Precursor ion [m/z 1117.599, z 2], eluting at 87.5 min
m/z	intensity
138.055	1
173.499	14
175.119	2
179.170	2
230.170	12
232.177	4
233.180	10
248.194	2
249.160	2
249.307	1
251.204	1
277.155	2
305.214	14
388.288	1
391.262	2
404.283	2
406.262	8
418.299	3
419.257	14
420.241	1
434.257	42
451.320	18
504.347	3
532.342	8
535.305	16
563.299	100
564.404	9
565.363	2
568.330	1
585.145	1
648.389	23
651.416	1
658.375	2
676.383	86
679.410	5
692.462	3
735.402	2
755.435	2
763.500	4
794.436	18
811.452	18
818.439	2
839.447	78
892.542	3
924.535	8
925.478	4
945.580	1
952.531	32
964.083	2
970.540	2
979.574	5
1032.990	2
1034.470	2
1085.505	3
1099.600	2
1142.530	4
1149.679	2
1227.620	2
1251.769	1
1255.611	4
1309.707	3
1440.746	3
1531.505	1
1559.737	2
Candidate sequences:
#1 [TMTpro]-NLFDMC[Carbamidomethyl]GISEAQLK[TMTpro] (99%)
Mods: a TMTpro tag on the N-terminus, carbamidomethylation on C6 and a TMTpro tag on K14; Elemental formula: C85[13C]14H162N20[15N]4O29S2; Calculated mass: 2233.1732 Da; Intensity explained: 21%; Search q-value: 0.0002
Peak labels: 451.320 -> y1+; 564.404 -> y2+; 692.462 -> y3+; 763.500 -> y4+; 892.542 -> y5+; 979.574 -> y6+; 1149.679 -> y8+; 1309.707 -> y9+; 1440.746 -> y10+; 419.257 -> b1+; 532.342 -> b2+; 679.410 -> b3+; 794.436 -> b4+; 925.478 -> b5+; 1085.505 -> b6+; 1142.530 -> b7+; 1255.611 -> b8+; 391.262 -> a1+; 504.347 -> a2+; 651.416 -> a3+; 1227.620 -> a8+; 305.214 -> intact tag

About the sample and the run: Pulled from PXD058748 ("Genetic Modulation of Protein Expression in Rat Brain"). The sample was obtained from Rattus norvegicus. Brain proteomes of two parental rat strains and 29 HXB/BXH recombinant inbred strains were profiled by TMT-based proteomics to map genetic regulation of protein expression. Runs are fractions of pooled TMT-labelled samples, so individual strains are mixed within each run. Experimental condition: material: whole brain. Proteins were proteolysed with trypsin. Instrument = Orbitrap Fusion; fragmentation = HCD.